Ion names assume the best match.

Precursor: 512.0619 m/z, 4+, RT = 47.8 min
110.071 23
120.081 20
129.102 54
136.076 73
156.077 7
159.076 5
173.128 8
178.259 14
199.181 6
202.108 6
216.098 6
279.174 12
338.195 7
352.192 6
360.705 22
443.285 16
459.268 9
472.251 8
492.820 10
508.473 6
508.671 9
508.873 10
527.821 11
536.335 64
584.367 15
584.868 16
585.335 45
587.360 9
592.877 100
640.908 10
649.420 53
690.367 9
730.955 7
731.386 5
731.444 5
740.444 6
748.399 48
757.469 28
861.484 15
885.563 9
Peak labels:
- 459.268: y4+
- 587.360: y5+
- 757.469: y7+
- 885.563: y8+
- 443.285: y8++
- 492.820: y9++
- 536.335: y10++
- 592.877: y11++
- 649.420: y12++
- 730.955: y13++
- 159.076: b2+
- 472.251: b5+
- 585.335: b6+
- 748.399: b7+
- 861.484: b8+
- 740.444: y7-NH3+
- 527.821: y10-NH3++
- 584.367: y11-NH3++
- 640.908: y12-NH3++
- 136.076: immonium Y
- 584.868: y11-NH3++ 13C
Proposed peptides: {"TGAKNLYIISVKGIKGRLN": "99%"}
Precursor mass error: +1.4 ppm | Intensity explained: 70% | Protein match: Large ribosomal subunit protein uL14 (RPL23, P62829) | Protein positions: 32-50 | Protein's organism: Homo sapiens | Measured neutral mass: 2044.218 Da | Residues the ladder does not order: T1-G2, A3-N5, G13-I14, G16-N19

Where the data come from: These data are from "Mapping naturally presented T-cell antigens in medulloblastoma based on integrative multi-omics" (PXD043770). The analysed material came from Homo sapiens. Sample details: material: brain tumor tissue; clinical group: medulloblastoma; extract: HLA class II immunoprecipitation (Tü39 and L243). The analysis was done without digesting the sample with a protease. Spectra were acquired by HCD fragmentation; the instrument was Orbitrap Fusion Lumos.